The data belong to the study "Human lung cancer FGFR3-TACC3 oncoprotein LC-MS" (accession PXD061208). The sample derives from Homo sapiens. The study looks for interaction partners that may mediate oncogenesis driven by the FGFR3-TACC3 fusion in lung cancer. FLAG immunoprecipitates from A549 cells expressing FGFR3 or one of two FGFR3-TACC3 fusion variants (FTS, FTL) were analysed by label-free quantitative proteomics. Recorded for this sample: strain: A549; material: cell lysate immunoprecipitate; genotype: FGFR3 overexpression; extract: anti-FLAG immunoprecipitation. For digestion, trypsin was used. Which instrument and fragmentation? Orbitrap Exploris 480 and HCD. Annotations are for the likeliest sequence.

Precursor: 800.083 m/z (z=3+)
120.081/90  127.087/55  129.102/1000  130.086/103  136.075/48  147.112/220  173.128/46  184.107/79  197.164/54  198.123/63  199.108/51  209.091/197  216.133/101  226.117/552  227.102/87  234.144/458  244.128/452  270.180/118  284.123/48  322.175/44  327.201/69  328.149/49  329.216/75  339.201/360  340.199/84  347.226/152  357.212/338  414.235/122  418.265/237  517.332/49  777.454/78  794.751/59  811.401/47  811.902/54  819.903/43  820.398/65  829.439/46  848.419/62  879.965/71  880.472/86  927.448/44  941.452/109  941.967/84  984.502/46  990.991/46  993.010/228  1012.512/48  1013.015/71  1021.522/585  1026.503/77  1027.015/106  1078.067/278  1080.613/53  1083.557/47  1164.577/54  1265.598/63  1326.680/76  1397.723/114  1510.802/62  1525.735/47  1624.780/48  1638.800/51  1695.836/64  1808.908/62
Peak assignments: 129.102 is y1-18, 1021.522 is y18^2+, 226.117 is b2-18, 234.144 is y2, 244.128 is b2, 339.201 is b3-18, 357.212 is b3, 1078.067 is y19^2+, 418.265 is y4, 993.010 is y17^2+, 147.112 is y1, 347.226 is y3, 414.235 is b4, 1397.723 is y12, 941.452 is b16^2+, 130.086 is y1-17, 216.133 is a2, 120.081 is immonium F, 227.102 is b2-17, 880.472 is y15^2+ isotope, 777.454 is y7, 1026.503 is b18^2+, 1326.680 is y11, 329.216 is a3, 879.965 is y15^2+, 1013.015 is y18-17^2+, 1510.802 is y13, 811.902 is b14^2+ isotope, 1080.613 is y9, 199.108 is b4-17^2+, 328.149 is internal-PET, 517.332 is y5, 284.123 is internal-GPE, 1012.512 is y18-18^2+, 136.075 is immonium Y, 811.401 is b14^2+, 829.439 is y14^2+, 990.991 is b17^2+, 984.502 is b9-17
Matches: {"DKLGPETFLAMDRFPYVALSK": 0.99}
Chemical formula: C111H172N26O31S
Backbone bonds with an ion: 15 of 20
Protein's organism: Homo sapiens
Residues the ladder does not order: D1-K2, P5-E6, M11-D12, R13-F14, P15-Y16